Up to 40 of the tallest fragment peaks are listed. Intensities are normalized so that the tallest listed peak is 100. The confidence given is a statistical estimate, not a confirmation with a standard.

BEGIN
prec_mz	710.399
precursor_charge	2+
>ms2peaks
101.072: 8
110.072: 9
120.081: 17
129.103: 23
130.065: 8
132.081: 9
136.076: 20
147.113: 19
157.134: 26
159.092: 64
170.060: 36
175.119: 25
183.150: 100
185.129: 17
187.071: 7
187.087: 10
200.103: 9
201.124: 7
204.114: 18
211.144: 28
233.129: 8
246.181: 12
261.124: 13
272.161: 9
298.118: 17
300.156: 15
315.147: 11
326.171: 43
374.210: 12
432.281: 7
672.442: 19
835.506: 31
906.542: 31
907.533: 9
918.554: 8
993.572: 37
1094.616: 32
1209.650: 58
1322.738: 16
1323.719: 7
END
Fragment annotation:
175.119: y1 +R
672.442: y6
835.506: y7 +Y
906.542: y8 +A
993.572: y9 +S
1094.616: y10 +T
1209.650: y11 +D
1322.738: y12 +L
211.144: b2 +PL
326.171: b3 +D
183.150: a2
157.134: int. LA-CO
185.129: int. LA
201.124: int. SL
272.161: int. SLA
136.076: imm. Y
Leading candidate: PLDTSAYSLALLR (99%)
PTMs: none
Elemental formula: C64H106N16O20
Theoretical neutral mass: 1418.7769 Da
Intensity explained: 58%
Species: Neurospora crassa
Precursor neutral mass: 1418.783 Da

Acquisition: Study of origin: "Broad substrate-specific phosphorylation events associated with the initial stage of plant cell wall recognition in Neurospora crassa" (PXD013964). The analysed material came from Neurospora crassa. The sample: strain: FGSC 2489; genotype: wild type; medium: Vogel's salts, pre-grown on 2% sucrose; treatment: D-galacturonic acid + L-rhamnose; dose: 1 mM each; time: 2 minute. The digesting enzyme was trypsin. The instrument in this experiment was Q Exactive.